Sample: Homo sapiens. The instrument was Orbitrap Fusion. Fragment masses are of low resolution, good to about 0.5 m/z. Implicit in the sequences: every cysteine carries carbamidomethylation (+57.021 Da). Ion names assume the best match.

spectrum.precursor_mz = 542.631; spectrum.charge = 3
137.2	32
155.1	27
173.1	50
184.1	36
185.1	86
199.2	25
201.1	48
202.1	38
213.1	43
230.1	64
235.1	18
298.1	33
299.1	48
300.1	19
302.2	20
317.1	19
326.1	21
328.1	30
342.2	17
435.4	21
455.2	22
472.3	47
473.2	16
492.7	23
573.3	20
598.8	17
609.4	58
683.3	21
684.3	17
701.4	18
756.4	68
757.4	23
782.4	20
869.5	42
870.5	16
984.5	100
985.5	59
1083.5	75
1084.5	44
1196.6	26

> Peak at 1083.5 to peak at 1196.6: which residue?
That is a gap of 113.1, so it matches leucine or isoleucine (L/I) (residue mass 113.1).

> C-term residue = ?
K (lysine).

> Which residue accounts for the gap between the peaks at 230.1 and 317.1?
The spacing comes out at 87.0. That corresponds to serine (S), residue mass 87.0.

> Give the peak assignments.
y1 +K(+8)	155.1
y2 +F	302.2
y4 +GL	472.3
y5 +H	609.4
y6 +F	756.4
y7 +I	869.5
y7^2	435.4
y8 +D	984.5
y8^2	492.7
y9 +V	1083.5
y10 +I	1196.6
y10^2	598.8
b2 +ND	230.1
b3 +S	317.1
y1-18	137.2
y4-17	455.2
y4 M+1	473.2
y8 M+1	985.5
y9 M+1	1084.5

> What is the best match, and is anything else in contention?
NDSIIVDIFHGLFK(+8) - high, 99%

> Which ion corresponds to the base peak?
The ion y8 accounts for m/z 984.5: the last 8 residues (DIFHGLFK), charge 1+.

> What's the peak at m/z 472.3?
The annotation at m/z 472.3 is y4, which stands for the last 4 residues (GLFK), charge 1+.

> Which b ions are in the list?
b2 and b3.

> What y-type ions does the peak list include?
y1, y2, y4, y5, y6, y7, y8, y9 and y10.